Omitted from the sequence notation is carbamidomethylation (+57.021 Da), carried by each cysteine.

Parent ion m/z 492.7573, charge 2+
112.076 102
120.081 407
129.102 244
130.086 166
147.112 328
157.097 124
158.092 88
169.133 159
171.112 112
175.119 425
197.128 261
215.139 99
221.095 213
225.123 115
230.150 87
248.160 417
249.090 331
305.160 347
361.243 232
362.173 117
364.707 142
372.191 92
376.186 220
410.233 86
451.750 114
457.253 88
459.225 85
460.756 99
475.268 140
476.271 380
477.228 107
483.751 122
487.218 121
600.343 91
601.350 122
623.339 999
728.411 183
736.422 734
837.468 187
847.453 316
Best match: M[Oxidation]TLFDITK (prob. 0.99)
PTMs: oxidation on M1 | Chemical formula: C44H73N9O14S | Theoretical neutral mass: 983.4998 Da | Intensity explained: 65% | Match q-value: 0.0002 | From protein: Probable ATP-dependent 6-phosphofructokinase (AXG93_2528s1340, A0A176WNN5) | Location: 297-304 | Species: Marchantia polymorpha | Observed mass: 983.500 Da
Assignments:
- imm(F), 120.081
- y1-18, 129.102
- y1-17, 130.086
- y1, 147.112
- internal TL-18, 197.128
- internal TL, 215.139
- a2, 221.095
- y2-18, 230.150
- y2, 248.160
- b2, 249.090
- y3, 361.243
- b3, 362.173
- internal LFD, 376.186
- y7-18^2+, 410.233
- prec-64^2+, 460.756
- y4, 476.271
- prec-18^2+, 483.751
- y5, 623.339
- y6, 736.422
- y7, 837.468

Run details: Derived from Marchantia polymorpha. Experimental condition: run type: fraction series; material: thallus with rhizoids; pooled conditions: Tak-1, Tak-2, Mpfer-1, Mpmri-1; extract: strong cation exchange fractionation; fraction: SCX fraction 6. Digestion of the proteins employed trypsin. The spectra come from Q Exactive Plus, and fragmentation was by HCD.